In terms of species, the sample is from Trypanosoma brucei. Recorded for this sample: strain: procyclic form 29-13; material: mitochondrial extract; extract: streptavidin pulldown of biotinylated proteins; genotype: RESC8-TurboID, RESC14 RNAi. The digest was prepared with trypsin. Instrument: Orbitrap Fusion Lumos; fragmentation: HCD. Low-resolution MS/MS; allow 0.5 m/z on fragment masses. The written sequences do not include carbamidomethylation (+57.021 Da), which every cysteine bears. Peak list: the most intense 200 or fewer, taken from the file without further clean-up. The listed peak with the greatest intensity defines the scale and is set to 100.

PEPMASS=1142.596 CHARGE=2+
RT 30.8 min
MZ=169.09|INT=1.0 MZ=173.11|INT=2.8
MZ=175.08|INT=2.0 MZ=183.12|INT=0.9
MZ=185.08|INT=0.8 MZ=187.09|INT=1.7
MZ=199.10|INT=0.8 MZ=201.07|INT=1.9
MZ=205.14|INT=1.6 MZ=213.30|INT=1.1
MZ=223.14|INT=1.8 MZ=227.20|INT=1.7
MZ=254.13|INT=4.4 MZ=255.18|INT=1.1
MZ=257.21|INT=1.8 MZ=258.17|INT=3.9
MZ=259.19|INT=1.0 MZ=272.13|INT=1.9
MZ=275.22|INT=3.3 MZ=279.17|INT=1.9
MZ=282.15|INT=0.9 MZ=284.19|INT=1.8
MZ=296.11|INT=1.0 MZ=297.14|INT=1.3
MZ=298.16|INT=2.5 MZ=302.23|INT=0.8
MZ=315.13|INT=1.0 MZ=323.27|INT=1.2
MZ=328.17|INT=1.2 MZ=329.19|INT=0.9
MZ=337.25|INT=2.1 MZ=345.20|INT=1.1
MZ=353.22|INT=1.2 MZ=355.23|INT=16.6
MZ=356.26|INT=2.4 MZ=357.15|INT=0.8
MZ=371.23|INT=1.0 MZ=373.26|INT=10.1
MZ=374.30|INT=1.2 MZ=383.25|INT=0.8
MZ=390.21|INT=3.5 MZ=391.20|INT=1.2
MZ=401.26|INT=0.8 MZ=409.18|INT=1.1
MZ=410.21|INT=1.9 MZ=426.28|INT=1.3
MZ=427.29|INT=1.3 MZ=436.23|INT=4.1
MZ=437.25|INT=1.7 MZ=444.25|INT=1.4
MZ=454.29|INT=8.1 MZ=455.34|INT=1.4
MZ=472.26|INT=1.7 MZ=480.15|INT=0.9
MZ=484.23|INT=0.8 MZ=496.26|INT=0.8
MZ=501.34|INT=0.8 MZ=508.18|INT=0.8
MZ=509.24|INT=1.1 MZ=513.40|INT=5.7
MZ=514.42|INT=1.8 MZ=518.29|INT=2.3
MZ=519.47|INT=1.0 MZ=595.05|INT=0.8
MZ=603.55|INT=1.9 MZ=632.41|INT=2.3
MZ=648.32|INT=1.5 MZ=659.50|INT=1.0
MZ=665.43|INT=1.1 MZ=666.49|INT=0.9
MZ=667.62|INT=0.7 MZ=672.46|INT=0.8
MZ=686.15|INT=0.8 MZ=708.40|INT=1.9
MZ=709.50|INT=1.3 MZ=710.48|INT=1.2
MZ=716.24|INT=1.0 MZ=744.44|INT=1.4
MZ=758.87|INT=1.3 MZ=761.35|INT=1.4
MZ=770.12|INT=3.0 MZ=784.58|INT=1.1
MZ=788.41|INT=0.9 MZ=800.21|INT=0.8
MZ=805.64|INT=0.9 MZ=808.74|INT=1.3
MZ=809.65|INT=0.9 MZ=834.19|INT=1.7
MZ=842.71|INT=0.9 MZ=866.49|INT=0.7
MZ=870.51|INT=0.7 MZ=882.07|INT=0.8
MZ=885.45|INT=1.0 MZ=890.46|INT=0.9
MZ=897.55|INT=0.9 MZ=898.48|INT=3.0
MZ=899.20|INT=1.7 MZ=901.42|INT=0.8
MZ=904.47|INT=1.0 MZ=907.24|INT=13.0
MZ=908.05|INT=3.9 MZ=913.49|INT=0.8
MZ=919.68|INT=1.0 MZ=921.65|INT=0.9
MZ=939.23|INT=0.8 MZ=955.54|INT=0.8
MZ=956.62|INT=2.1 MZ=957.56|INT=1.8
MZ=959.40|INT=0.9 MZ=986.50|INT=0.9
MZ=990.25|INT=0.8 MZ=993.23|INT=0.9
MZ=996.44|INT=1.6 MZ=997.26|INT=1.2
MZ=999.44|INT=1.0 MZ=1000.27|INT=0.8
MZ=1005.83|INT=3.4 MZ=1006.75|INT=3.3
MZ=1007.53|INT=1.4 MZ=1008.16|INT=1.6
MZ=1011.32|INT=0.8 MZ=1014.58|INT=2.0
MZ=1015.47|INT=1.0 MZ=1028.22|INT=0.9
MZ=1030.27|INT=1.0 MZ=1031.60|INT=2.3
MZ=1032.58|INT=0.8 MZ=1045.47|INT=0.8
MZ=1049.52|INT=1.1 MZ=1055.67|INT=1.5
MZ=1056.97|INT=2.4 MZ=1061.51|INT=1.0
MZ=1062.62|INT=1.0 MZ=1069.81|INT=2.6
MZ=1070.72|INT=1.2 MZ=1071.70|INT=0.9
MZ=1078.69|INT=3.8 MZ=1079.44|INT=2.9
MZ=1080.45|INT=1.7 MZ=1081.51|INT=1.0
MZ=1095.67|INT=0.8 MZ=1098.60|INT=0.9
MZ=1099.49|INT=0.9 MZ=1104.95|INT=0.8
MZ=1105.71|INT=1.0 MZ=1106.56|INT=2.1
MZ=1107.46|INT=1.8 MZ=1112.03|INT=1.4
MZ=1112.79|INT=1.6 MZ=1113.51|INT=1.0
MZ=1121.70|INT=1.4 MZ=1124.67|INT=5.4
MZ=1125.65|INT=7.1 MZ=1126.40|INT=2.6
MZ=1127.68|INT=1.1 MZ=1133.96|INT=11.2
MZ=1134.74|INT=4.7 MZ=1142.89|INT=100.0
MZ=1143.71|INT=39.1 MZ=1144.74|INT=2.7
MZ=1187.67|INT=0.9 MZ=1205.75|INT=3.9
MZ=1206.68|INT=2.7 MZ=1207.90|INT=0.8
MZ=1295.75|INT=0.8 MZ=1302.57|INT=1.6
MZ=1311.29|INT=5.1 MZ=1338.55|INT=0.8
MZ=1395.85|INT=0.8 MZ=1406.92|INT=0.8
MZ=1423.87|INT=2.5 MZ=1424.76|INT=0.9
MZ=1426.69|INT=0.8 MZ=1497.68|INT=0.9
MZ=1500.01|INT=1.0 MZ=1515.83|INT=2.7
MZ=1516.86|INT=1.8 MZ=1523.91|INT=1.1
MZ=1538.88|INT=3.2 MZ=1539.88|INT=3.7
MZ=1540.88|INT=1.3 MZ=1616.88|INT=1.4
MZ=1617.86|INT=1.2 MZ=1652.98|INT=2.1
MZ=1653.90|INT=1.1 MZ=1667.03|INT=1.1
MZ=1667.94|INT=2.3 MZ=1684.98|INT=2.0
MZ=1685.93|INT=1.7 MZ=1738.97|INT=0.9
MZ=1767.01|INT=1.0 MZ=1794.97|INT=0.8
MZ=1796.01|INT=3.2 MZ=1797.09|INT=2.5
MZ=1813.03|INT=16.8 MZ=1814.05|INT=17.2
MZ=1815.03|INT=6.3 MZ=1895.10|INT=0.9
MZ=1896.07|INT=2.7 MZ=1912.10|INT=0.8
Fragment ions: 275.22 = y2, 390.21 = y3, 518.29 = y4, 632.41 = y5, 761.35 = y6, 890.46 = y7, 1106.56 = y9, 1515.83 = y13, 1616.88 = y14, 1813.03 = y16, 907.24 = y16^2+, 1912.10 = y17, 956.62 = y17^2+, 173.11 = b2, 272.13 = b3, 373.26 = b4, 472.26 = b5, 866.49 = b9, 1121.70 = b11, 1523.91 = b15, 1652.98 = b16, 1767.01 = b17, 1069.81 = b20^2+, 257.21 = y2-H2O, 258.17 = y2-NH3, 501.34 = y4-NH3, 744.44 = y6-NH3, 1302.57 = y11-NH3, 1497.68 = y13-H2O, 1794.97 = y16-H2O, 1796.01 = y16-NH3, 254.13 = b3-H2O, 355.23 = b4-H2O, 454.29 = b5-H2O, 345.20 = a4, 444.25 = a5, 1133.96 = p-H2O^2+, 356.26 = b4-H2O iso1, 374.30 = b4 iso1, 391.20 = y3 iso1, 455.34 = b5-H2O iso1, 519.47 = y4 iso1, 1107.46 = y9 iso1, 1516.86 = y13 iso1, 1617.86 = y14 iso1, 1653.90 = b16 iso1, 1797.09 = y16-NH3 iso1, 1814.05 = y16 iso1
Best match: ATVTVPVTPVRGSEEENKDQK 0.99
PTMs: none | Formula: C96H162N28O36 | Calculated mass: 2283.1707 Da | Matched intensity: 31% | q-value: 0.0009 | Taxon: Trypanosoma brucei | Residues whose order the peaks leave open: A1-T2, P6-V7, V10-R11, S13-E14